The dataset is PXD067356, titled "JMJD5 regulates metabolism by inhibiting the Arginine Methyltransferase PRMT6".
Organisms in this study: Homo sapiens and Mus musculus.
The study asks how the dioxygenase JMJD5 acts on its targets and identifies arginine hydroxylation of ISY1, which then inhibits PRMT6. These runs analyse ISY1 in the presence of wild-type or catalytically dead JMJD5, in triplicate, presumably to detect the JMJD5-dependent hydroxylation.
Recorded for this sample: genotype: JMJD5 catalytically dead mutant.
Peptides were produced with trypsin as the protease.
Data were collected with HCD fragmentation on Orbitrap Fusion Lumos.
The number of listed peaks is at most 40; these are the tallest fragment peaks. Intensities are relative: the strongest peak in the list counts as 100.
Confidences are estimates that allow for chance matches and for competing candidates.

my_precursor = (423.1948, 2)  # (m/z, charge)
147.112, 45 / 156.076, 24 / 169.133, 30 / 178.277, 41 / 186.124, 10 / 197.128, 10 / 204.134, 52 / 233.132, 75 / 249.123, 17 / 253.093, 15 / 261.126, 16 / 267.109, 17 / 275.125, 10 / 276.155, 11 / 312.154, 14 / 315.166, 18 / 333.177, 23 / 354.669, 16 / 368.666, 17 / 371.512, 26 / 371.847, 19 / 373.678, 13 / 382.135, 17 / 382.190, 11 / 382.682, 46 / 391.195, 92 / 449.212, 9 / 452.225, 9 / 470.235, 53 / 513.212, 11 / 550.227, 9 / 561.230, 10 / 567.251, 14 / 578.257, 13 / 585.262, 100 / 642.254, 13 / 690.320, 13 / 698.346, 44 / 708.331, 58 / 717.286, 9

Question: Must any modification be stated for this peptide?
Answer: Yes, the peptide has oxidation on M1.

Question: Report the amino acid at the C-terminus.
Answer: K (lysine).

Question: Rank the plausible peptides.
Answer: M(ox)LDHEGK (99%)

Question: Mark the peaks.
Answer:
- 147.112: y1
- 186.124: y2-H2O
- 197.128: b2-CH4SO
- 204.134: y2
- 233.132: a2
- 253.093: DH internal
- 261.126: b2
- 267.109: HE internal
- 312.154: b3-CH4SO
- 315.166: y3-H2O
- 333.177: y3
- 382.135: DHE internal
- 391.195: prec-CH4SO++
- 449.212: b4-CH4SO
- 452.225: y4-H2O
- 470.235: y4
- 513.212: b4
- 567.251: y5-H2O
- 578.257: b5-CH4SO
- 585.262: y5
- 642.254: b5
- 698.346: y6

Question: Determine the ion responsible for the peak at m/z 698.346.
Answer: mz=698.346; ion=y6; description=the last 6 residues (LDHEGK), charge 1+

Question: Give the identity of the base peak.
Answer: At m/z 585.262: y5, corresponding to the last 5 residues (DHEGK), charge 1+.

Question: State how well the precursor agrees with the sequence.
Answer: The deviation from the calculated m/z of 423.1947 is +0.2 ppm.

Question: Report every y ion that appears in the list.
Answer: y1, y2, y3, y4, y5 and y6.